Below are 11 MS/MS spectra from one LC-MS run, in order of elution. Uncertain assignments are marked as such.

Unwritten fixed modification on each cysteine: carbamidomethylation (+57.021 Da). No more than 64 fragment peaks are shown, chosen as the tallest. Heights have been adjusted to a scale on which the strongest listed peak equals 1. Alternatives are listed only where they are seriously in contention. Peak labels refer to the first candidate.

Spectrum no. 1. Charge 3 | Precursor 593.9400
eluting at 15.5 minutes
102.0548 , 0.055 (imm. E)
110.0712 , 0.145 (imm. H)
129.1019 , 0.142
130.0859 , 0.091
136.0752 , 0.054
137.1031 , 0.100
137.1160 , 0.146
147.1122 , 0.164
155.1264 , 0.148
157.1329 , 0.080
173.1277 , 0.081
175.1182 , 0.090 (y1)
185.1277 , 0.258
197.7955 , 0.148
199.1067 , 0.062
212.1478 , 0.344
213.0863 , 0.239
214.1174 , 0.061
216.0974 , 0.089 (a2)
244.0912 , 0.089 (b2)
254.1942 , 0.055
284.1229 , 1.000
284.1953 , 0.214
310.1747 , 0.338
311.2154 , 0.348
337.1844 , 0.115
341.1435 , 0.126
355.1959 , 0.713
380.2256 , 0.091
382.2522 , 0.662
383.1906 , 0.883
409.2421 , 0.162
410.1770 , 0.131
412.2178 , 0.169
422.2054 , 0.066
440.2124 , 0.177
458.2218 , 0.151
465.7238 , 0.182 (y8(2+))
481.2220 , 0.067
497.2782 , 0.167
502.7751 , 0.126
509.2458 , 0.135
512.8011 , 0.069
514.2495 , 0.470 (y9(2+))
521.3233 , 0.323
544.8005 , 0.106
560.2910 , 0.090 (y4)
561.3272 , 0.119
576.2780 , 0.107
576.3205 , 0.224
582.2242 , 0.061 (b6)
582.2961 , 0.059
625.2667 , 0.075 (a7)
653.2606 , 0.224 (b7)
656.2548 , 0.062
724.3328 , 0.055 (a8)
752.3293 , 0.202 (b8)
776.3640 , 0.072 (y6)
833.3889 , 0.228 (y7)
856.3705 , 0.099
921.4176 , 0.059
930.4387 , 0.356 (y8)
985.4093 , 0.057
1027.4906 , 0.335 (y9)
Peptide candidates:
* NESGGHAVPPGSETHFR isolated at M+1, highly likely, 90%

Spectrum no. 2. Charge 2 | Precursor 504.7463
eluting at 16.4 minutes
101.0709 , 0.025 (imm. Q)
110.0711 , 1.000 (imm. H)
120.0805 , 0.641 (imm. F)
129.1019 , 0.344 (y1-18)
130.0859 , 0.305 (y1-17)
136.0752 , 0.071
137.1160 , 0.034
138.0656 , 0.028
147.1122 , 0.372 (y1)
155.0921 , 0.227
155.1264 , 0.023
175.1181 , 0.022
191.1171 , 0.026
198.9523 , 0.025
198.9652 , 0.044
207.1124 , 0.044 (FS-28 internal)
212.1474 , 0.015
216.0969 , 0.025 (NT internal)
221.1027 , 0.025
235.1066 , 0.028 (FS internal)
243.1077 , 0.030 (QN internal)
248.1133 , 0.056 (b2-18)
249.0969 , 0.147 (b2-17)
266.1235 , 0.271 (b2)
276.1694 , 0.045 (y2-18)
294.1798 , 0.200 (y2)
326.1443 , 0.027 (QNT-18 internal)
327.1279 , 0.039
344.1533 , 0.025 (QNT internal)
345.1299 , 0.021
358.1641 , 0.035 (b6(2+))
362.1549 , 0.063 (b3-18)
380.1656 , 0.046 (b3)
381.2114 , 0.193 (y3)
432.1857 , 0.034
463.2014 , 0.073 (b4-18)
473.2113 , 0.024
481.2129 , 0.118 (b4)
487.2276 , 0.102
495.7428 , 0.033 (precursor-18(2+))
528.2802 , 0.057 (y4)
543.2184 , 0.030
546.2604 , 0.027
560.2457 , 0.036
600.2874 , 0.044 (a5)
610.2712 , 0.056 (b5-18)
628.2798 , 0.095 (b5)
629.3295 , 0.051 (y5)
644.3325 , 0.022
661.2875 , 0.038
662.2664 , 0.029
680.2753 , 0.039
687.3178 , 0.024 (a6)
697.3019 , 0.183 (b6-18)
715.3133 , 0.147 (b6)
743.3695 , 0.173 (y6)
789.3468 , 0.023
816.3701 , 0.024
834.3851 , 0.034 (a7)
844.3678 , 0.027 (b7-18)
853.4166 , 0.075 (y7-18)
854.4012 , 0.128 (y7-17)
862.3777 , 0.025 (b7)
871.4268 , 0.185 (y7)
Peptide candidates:
* HQNTFSFK, almost certain, 99%

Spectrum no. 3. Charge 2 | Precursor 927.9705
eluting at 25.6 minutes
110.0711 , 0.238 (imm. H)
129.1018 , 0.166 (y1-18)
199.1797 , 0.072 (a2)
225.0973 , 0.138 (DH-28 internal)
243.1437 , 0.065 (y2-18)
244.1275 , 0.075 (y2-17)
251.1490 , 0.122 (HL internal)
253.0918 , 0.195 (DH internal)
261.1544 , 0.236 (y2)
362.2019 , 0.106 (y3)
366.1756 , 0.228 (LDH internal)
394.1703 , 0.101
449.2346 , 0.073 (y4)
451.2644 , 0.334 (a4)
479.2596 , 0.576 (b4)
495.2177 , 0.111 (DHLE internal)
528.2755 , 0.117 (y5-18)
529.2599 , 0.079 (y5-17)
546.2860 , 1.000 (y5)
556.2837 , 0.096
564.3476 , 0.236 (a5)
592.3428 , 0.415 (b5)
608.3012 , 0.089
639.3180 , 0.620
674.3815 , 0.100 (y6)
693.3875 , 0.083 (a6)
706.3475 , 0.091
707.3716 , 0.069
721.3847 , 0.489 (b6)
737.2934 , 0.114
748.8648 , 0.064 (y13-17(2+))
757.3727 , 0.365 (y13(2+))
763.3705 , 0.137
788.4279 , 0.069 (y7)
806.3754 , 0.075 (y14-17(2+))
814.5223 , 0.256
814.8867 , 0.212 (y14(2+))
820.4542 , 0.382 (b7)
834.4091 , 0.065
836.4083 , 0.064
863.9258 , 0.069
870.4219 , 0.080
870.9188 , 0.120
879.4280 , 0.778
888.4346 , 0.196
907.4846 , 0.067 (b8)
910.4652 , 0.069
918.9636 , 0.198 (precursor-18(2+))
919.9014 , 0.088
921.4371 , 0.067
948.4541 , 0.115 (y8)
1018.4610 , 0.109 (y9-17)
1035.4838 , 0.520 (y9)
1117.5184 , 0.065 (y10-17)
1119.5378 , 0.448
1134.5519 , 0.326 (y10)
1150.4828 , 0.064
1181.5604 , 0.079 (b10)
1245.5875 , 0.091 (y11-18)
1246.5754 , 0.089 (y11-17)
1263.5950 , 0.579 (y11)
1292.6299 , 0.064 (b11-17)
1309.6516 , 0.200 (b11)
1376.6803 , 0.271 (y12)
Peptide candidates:
* ILDHLEVSCNKPSTNK, almost certain, 99%

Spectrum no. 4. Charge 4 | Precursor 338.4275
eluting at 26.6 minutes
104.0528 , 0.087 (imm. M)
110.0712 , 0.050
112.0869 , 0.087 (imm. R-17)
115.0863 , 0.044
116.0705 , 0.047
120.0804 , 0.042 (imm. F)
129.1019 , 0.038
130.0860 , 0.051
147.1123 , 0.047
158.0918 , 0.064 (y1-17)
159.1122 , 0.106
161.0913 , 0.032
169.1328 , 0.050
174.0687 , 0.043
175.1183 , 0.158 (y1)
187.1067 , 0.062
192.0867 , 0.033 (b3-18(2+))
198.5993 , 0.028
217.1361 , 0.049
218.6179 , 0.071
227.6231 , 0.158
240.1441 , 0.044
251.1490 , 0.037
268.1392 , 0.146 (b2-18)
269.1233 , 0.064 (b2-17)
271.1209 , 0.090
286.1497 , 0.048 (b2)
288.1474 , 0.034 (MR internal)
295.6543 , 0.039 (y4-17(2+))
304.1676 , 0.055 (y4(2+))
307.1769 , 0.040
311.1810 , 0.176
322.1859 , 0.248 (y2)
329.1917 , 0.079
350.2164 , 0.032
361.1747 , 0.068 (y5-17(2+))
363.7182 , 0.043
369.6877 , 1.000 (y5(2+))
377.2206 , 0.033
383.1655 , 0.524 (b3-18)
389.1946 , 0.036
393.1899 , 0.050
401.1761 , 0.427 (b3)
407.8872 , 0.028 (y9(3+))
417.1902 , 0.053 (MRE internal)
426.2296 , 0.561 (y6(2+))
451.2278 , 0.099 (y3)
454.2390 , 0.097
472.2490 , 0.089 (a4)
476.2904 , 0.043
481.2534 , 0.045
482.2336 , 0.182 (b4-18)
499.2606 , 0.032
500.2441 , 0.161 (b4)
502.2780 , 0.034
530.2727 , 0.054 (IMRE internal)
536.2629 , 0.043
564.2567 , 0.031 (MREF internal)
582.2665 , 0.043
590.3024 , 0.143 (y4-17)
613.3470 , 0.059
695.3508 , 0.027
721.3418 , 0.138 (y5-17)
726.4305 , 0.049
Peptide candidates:
* ERDVIMREFR, almost certain, 99%

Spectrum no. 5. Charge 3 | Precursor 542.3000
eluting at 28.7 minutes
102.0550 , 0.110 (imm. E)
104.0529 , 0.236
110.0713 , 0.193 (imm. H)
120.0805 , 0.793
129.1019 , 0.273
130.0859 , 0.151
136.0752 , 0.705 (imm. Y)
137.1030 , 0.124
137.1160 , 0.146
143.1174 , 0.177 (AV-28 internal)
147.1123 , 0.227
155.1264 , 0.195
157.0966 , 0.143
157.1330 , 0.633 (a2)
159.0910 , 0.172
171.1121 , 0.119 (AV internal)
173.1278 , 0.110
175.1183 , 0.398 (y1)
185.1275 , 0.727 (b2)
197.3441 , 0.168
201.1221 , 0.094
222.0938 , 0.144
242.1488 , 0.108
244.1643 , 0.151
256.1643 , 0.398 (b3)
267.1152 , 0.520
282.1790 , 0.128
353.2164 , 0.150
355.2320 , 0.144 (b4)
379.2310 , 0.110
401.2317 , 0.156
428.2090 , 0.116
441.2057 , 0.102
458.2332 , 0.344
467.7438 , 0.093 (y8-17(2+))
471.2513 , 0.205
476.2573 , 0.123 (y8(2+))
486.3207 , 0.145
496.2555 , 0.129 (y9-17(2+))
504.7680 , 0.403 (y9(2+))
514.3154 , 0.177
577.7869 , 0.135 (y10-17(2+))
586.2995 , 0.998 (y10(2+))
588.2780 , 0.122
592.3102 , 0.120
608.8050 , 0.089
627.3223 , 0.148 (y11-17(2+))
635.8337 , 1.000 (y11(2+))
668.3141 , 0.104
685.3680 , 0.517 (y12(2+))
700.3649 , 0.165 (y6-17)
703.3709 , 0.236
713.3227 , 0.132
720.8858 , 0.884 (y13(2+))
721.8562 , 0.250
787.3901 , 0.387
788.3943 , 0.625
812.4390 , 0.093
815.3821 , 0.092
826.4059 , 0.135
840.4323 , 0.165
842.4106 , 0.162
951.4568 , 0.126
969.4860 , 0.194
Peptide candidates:
* ALAVVYGPHEIRGSR, almost certain, 99%

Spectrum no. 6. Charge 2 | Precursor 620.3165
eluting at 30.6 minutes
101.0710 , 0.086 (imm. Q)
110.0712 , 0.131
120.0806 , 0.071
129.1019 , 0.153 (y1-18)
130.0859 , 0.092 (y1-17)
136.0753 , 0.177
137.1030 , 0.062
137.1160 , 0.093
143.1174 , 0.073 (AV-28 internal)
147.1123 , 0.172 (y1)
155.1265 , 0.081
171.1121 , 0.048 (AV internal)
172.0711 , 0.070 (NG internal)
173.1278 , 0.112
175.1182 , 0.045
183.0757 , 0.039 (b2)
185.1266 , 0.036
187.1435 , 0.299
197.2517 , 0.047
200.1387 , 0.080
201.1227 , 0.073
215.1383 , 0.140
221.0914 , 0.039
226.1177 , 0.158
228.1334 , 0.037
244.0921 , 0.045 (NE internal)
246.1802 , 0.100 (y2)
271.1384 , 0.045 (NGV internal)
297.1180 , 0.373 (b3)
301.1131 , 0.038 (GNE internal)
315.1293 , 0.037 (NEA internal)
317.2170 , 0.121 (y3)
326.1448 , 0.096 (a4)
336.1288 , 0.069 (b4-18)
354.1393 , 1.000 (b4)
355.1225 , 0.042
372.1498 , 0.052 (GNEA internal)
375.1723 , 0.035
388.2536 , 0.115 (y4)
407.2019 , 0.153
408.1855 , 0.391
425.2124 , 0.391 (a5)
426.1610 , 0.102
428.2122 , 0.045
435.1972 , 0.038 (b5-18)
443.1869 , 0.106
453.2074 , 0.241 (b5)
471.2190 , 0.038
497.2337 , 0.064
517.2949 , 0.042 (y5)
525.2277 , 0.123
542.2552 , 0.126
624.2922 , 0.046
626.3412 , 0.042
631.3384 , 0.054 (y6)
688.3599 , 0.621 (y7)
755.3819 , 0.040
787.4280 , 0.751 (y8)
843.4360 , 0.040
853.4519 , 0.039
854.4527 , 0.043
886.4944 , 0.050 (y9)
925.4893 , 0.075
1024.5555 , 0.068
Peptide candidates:
* [-17.0265]-QANGVVGNEAAVK, almost certain, 99%

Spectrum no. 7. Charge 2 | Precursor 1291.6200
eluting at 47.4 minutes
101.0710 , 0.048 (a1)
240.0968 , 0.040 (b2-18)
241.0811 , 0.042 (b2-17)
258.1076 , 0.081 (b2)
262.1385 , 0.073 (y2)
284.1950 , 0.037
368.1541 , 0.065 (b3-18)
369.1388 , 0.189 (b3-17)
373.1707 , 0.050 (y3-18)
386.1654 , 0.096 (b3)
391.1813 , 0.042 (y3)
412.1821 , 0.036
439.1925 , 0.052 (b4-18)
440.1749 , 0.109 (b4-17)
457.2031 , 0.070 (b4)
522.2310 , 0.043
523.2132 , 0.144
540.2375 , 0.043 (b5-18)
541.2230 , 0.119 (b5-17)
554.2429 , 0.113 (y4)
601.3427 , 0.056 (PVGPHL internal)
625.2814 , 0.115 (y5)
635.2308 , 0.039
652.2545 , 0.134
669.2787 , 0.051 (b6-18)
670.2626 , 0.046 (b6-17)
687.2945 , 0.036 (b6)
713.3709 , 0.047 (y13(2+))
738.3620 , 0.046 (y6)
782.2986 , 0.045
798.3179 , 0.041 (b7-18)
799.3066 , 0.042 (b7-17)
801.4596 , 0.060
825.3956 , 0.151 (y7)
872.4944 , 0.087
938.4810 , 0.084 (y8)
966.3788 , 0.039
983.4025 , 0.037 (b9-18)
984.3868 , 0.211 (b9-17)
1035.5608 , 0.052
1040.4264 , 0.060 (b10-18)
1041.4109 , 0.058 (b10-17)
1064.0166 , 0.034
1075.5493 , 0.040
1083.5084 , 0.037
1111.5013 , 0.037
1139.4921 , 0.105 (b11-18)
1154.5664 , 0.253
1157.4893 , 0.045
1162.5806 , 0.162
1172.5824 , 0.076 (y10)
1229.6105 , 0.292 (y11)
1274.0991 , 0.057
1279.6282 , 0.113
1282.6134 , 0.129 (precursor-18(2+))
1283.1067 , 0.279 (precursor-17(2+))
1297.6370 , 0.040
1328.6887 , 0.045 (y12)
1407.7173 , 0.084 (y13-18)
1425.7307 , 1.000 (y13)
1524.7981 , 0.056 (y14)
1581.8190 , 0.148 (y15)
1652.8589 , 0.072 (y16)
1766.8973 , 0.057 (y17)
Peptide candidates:
* QEQATEENAGVPVGPHLSLAYEDK, almost certain, 99%

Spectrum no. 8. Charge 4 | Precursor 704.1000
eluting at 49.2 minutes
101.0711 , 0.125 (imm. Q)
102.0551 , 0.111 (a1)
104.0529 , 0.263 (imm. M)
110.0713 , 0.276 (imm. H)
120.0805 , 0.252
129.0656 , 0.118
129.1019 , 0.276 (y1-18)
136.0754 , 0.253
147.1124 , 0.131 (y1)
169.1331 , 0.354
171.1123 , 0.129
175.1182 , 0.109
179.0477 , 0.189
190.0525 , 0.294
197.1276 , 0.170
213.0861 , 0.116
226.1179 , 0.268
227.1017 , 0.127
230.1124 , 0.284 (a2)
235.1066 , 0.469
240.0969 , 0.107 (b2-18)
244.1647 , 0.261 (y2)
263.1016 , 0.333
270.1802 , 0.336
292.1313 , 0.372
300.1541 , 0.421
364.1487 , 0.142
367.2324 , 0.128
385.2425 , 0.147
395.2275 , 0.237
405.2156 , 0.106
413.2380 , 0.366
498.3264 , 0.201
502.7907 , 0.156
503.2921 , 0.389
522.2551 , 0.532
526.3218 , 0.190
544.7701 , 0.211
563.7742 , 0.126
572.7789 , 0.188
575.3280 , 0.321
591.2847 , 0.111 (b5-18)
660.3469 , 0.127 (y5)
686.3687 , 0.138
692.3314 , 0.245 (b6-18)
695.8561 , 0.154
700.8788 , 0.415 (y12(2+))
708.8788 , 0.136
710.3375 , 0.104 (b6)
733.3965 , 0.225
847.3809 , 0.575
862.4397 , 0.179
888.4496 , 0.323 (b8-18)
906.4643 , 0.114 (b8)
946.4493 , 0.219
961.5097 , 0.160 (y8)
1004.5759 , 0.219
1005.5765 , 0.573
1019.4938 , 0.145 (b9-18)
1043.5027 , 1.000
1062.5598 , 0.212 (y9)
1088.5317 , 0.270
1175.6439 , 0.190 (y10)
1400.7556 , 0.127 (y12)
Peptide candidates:
* EQTLHTPVMM[+15.9949]QTPQLTSTIMREPK, highly likely, 85%
* EQTLHTPVM[+15.9949]MQTPQLTSTIMREPK, less likely, 5%
Same sequence; the site is what is uncertain.

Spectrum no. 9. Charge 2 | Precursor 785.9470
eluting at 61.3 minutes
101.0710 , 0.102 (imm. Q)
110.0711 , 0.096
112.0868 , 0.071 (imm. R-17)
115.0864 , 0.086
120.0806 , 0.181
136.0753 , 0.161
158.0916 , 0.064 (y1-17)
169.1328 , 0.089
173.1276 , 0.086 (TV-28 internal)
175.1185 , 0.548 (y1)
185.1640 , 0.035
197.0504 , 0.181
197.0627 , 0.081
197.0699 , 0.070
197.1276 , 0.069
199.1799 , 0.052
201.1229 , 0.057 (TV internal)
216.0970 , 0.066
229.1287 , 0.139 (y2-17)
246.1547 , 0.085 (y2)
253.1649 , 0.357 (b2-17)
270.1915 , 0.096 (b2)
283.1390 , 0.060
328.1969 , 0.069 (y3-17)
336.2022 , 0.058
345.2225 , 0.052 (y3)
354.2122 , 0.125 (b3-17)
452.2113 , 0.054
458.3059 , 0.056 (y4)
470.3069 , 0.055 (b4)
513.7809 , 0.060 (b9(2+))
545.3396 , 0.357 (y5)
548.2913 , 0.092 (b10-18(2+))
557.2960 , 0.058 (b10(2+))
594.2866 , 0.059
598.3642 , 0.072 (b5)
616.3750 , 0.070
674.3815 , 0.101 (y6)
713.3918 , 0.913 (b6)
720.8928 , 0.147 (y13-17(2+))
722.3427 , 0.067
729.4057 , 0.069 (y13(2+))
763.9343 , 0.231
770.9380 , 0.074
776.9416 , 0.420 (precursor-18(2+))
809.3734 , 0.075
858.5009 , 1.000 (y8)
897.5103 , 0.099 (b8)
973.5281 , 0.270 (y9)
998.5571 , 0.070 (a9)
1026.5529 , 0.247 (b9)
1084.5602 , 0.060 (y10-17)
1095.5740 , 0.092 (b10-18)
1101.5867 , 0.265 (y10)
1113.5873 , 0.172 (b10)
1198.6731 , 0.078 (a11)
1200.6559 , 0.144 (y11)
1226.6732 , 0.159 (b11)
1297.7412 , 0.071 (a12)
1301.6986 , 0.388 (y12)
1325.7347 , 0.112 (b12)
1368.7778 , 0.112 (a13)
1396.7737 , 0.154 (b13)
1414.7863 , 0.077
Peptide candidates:
* IRTVQDALESLVAR, almost certain, 99%

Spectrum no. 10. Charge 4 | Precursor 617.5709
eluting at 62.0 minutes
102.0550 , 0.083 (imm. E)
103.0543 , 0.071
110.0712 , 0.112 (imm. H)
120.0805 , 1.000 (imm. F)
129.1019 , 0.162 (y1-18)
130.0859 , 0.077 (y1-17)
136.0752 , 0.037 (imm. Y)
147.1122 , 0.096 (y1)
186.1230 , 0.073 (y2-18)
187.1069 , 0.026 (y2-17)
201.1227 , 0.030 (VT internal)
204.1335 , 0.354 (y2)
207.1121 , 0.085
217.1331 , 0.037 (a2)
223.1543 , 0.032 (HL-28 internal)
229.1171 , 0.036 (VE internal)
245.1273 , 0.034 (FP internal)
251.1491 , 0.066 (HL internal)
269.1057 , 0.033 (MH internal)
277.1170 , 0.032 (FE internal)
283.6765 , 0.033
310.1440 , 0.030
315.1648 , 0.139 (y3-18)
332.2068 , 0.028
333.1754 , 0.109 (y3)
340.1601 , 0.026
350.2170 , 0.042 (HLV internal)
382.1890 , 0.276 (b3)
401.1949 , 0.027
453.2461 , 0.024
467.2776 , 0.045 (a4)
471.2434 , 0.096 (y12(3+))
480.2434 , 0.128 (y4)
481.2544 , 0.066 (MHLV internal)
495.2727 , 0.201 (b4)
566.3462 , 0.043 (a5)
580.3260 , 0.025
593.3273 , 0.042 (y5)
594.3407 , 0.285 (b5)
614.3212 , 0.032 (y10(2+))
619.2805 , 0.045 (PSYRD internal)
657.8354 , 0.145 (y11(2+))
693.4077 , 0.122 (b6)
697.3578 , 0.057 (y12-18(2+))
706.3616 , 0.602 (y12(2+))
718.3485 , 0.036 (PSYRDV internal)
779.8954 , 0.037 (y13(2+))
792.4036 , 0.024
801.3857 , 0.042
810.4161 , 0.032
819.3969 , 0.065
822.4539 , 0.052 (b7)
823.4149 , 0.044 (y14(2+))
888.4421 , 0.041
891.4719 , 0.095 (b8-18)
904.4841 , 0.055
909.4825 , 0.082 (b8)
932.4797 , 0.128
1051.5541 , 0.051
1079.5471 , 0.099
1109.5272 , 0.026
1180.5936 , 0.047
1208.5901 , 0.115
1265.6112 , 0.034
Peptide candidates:
* LMHLVVESFPSYRDVTLFEGK, almost certain, 99%

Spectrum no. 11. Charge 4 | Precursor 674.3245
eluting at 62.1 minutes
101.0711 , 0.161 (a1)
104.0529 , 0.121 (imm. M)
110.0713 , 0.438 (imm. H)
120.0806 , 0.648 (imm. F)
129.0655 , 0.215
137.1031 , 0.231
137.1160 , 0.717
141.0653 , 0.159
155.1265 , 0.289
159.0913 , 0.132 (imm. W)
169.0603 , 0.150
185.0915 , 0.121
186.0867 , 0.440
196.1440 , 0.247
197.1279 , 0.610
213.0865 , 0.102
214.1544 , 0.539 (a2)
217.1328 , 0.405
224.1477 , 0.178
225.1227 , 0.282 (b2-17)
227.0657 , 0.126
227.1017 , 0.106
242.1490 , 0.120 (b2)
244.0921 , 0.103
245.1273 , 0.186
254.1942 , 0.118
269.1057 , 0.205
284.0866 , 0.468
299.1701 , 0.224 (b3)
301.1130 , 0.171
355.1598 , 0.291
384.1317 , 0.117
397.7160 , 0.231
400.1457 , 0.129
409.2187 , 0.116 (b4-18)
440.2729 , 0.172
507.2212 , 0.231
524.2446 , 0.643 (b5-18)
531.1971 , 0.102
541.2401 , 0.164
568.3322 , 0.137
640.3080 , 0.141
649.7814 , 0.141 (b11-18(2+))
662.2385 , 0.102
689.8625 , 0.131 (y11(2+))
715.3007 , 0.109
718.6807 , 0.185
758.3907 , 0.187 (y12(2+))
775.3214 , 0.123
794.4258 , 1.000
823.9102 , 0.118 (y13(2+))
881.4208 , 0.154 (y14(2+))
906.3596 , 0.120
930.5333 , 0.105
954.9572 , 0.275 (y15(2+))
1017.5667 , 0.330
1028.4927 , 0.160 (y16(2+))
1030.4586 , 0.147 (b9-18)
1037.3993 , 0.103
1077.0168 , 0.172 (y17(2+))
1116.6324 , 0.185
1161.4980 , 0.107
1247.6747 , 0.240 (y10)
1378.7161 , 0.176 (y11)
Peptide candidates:
* QLGQDPFFDMHMM[+15.9949]VSKPEQWVK, about even, 60%
* QLGQDPFFDMHM[+15.9949]MVSKPEQWVK, less likely, 15%
* QLGQDPFFDMHMMVSKPEQW[+15.9949]VK, less likely, 10%
Same sequence; the site is what is uncertain.

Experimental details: The analysed material came from Homo sapiens. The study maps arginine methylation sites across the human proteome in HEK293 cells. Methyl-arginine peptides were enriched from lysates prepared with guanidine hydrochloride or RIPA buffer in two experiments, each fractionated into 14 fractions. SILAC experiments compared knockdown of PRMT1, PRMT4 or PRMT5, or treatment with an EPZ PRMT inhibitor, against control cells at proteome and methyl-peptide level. Conditions of this sample: strain: HEK293; material: cells; extract: total proteome; method: SILAC labelling; fraction: 11. For digestion, trypsin was used. Fragmentation used: HCD.